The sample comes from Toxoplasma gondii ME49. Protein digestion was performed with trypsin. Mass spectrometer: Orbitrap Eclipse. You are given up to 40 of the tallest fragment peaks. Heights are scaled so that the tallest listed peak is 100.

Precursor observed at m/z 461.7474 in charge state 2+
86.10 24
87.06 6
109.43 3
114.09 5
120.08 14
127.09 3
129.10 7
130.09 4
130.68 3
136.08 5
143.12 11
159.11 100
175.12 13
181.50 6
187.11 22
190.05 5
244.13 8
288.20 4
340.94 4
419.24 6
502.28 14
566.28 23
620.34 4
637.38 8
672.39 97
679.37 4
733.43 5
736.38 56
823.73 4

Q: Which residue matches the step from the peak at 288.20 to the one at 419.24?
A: The residue mass of methionine (M) is 131.04, which matches the gap of 131.04.

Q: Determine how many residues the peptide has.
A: Residues: 8.

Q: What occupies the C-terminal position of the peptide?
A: R, arginine.

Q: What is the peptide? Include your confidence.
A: SVGLM[Oxidation]MIR [0.95]

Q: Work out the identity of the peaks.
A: 175.12: y1; 288.20: y2; 419.24: y3; 566.28: y4; 679.37: y5; 736.38: y6; 187.11: b2; 244.13: b3; 502.28: y4-CH4SO; 672.39: y6-CH4SO; 159.11: a2; 86.10: imm. L/I